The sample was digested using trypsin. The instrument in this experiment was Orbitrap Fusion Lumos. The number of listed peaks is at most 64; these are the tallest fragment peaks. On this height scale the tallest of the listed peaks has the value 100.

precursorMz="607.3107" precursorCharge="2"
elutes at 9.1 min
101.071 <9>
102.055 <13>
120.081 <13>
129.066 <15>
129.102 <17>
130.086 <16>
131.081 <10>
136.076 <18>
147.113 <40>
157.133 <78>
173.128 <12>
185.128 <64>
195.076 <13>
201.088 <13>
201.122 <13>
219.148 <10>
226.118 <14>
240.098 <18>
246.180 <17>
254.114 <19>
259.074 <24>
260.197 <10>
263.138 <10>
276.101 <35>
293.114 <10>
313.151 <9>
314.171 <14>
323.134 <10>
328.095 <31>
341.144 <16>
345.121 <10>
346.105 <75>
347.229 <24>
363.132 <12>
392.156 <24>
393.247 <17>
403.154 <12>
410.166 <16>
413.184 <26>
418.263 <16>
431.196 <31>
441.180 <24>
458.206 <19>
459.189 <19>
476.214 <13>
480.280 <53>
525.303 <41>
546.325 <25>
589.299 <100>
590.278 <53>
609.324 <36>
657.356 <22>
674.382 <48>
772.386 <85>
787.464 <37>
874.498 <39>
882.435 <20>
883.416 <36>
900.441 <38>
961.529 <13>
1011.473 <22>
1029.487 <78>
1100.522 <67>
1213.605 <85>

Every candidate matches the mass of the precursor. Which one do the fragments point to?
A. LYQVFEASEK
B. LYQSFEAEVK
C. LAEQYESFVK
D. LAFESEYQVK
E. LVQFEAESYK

C, LAEQYESFVK.

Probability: 99%
Labelled peaks:
147.113 y1+
246.180 y2+
393.247 y3+
480.280 y4+
609.324 y5+
772.386 y6+
900.441 y7+
1029.487 y8+
1100.522 y9+
185.128 b2+
314.171 b3+
129.102 y1-H2O+
130.086 y1-NH3+
882.435 y7-H2O+
883.416 y7-NH3+
1011.473 y8-H2O+
157.133 a2+
1213.605 prec+
101.071 immonium Q
102.055 immonium E
120.081 immonium F
136.076 immonium Y